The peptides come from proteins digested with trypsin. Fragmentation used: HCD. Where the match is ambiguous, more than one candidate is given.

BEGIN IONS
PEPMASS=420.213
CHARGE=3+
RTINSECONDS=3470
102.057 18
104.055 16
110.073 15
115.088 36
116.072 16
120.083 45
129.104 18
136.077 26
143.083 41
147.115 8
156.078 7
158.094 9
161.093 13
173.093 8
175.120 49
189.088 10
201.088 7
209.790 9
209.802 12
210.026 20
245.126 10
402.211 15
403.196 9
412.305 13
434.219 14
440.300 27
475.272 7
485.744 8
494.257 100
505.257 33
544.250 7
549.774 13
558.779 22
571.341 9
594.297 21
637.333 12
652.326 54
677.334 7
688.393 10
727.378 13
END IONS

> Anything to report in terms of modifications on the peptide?
No, none.

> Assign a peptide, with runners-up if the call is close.
AAEPGREELMR
Confidence: 0.99

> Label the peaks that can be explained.
y(1) = 175.12; y(5) = 677.33; y(8)++ = 494.26; y(9)++ = 558.78; y(10)++ = 594.30; b(2) = 143.08; y(1)-NH3 = 158.09; y(8)-NH3++ = 485.74; y(9)-H2O++ = 549.77; a(2) = 115.09; int. AE-CO = 173.09; int. AE = 201.09; imm(E) = 102.06; imm(M) = 104.06

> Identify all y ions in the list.
y1, y5, y8, y9 and y10.

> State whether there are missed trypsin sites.
Missed cleavage count: 1; located after R6.

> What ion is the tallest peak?
m/z 494.257 is y(8)++: the last 8 residues (PGREELMR), charge 2+.

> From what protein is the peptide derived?
Mitochondrial-processing peptidase subunit alpha (Mppa, Q7K3W2), residues 446 to 456.